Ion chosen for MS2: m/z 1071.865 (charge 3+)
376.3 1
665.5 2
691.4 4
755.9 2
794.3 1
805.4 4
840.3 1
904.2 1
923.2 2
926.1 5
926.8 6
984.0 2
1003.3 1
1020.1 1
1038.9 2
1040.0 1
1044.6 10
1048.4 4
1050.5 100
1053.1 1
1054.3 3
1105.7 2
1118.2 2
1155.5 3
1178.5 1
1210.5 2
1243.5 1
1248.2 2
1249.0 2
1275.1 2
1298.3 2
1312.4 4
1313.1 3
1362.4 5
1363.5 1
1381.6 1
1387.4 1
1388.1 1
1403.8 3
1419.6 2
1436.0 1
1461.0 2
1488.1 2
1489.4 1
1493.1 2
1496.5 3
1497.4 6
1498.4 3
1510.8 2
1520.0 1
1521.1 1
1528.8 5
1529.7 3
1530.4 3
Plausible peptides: {"[+229.1629]-NM[+15.9949]VGAGEVDEDLEVETK[+229.1629]EEC[+57.0215]EK[+229.1629]": "99%"}
Intensity explained: 17%; Backbone bonds with an ion: 8 of 21; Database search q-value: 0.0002; Protein: Splicing factor 45 (RBM17, Q96I25); Residues: 311-332; Measured neutral mass: 3212.573 Da; Residues whose order the peaks leave open: N1-V3, G4-E7, V8-D9, E10-D11, L12-E13, T16-K17, E18-K22
Assignments:
926.8 y11++
1362.4 b11
1312.4 y19++
805.4 y9++
691.4 y7++
1048.4 y13++
1155.5 y15++
923.2 y5
755.9 y8++
1118.2 b9
1363.5 b11 13C

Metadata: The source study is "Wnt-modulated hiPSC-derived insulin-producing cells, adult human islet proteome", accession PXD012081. Source species: Homo sapiens. Sample conditions: run type: fraction series; material: hiPSC-derived pancreatic endocrine cells and adult pancreatic islets (mixed in TMT pool); extract: basic pH reversed-phase peptide fraction. Digestion was done with trypsin. Fragmentation: CID; instrument: Orbitrap Fusion. Fragment masses are of low resolution, good to about 0.5 m/z.